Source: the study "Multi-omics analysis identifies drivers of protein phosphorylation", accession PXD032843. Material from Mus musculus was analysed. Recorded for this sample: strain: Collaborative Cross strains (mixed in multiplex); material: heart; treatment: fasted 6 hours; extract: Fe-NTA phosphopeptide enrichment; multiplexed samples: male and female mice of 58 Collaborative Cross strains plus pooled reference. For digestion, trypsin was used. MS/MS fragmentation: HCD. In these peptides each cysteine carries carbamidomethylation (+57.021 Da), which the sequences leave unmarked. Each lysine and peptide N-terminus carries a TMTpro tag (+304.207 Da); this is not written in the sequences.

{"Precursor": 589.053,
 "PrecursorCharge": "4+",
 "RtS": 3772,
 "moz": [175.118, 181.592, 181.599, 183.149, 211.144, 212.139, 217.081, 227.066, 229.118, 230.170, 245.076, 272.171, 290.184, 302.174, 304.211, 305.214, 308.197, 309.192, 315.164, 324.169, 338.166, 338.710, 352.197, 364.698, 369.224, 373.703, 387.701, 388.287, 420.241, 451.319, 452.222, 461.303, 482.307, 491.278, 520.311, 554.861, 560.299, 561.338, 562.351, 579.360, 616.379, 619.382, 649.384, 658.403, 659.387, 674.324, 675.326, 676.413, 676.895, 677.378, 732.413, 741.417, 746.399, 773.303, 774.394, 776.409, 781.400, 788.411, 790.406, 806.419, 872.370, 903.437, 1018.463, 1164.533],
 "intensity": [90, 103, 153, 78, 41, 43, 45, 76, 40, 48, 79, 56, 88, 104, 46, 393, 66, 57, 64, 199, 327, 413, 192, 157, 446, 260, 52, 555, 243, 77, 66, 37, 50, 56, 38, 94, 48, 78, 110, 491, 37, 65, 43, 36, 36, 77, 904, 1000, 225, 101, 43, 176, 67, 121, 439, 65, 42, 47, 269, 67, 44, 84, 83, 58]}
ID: DAS[+79.9663]DVEDEKPPLPPR
Assignment confidence: 99%
Modifications: phosphorylation on S3
Chemical formula: C87[13C]14H164N21[15N]4O36P
Matched intensity: 70%
Bonds covered: 13 of 14
From protein: Phosphatidylinositol 3,4,5-trisphosphate 5-phosphatase 2 (Inppl1, Q6P549)
Protein positions: 130-144
Organism: Mus musculus
Measured neutral mass: 2352.183 Da
Explained peaks: 175.118: y1+ +R | 272.171: y2+ +P | 369.224: y3+ +P | 482.307: y4+ +L | 579.360: y5+ +P | 290.184: y5++ | 676.413: y6+ +P | 338.710: y6++ | 554.861: y7++ +K | 619.382: y8++ +E | 676.895: y9++ +D | 741.417: y10++ +E | 420.241: b1+ +D | 491.278: b2+ +A | 773.303: b4+ +S[+79.9663]D | 872.370: b5+ +V | 352.197: y3-NH3+ | 659.387: y6-NH3+ | 732.413: y10-H2O++ | 560.299: b3-H3PO4+ | 675.326: b4-H3PO4+ | 774.394: b5-H3PO4+ | 903.437: b6-H3PO4+ | 1018.463: b7-H3PO4+ | 790.406: b9-H3PO4++ | 183.149: PL-CO internal | 211.144: PL internal | 217.081: ED-CO internal | 227.066: ED-H2O internal | 229.118: VE internal | 245.076: ED internal | 308.197: PPL internal | 562.351: EK internal | 677.378: DEK internal | 806.419: EDEK internal | 305.214: cleaved tag